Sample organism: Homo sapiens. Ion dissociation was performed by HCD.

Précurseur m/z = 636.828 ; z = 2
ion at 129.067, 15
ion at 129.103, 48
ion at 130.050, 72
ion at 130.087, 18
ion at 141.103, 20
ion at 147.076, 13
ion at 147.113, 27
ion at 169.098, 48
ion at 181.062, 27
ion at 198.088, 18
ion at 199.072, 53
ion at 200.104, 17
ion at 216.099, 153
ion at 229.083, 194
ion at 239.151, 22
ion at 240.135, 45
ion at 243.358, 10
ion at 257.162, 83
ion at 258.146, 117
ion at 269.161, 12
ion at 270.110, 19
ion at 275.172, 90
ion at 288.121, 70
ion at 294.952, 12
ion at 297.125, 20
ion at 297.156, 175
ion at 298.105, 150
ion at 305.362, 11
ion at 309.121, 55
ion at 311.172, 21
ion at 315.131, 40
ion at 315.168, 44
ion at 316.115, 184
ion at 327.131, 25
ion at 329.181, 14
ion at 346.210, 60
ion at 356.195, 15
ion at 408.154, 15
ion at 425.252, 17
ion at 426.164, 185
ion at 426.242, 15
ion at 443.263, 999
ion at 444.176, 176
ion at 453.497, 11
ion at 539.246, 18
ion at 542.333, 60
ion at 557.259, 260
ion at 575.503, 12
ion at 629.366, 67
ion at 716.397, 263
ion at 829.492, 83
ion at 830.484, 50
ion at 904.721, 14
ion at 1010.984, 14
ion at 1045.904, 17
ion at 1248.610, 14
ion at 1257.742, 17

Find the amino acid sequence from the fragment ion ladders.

The neutral mass is 1271.641 Da for the 2+ precursor at m/z 636.828.

y ladder from the C-terminus, baseline water + proton = 19.018:
y1 147.113: +128.095 = K
y2 275.172: +128.059 = Q
y3 346.210: +71.038 = A
y4 443.263: +97.053 = P
y5 542.333: +99.070 = V
y6 629.366: +87.033 = S
y7 716.397: +87.031 = S
From the last y ion to the intact peptide (MH+): 556.25 = residues not identified by this step

b series from the N-terminal end, starting value H+ (1.007):
b2 229.083: +228.076 = tentatively M + P, or N + N, order unknown
b3 316.115: +87.032 = S
b4 444.176: +128.061 = Q
b5 557.259: +113.083 = L/I

These steps get as far as [228.076]SQLSSVPAQK, leaving the gaps open. Mass does not tell L from I, so L stands for either.

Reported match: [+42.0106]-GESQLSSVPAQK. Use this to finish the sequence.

[+42.0106]-GE weighs 228.075, for the gap of 228.076.
Calculated mass 1271.636 Da; observed 1271.641 Da.

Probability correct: 0.99
Matched peaks: 129.103 (y1-18); 130.087 (y1-17); 141.103 (int(PA-28)); 147.113 (y1); 169.098 (int(PA)); 198.088 (int(SQ-18)); 200.104 (int(AQ)); 216.099 (int(SQ)); 229.083 (b2); 257.162 (y2-18); 258.146 (y2-17); 275.172 (y2); 288.121 (a3); 297.156 (int(PAQ)); 298.105 (b3-18); 316.115 (b3); 329.181 (y3-17); 346.210 (y3); 425.252 (y4-18); 426.164 (b4-18); 443.263 (y4); 444.176 (b4); 539.246 (b5-18); 542.333 (y5); 557.259 (b5); 629.366 (y6); 716.397 (y7)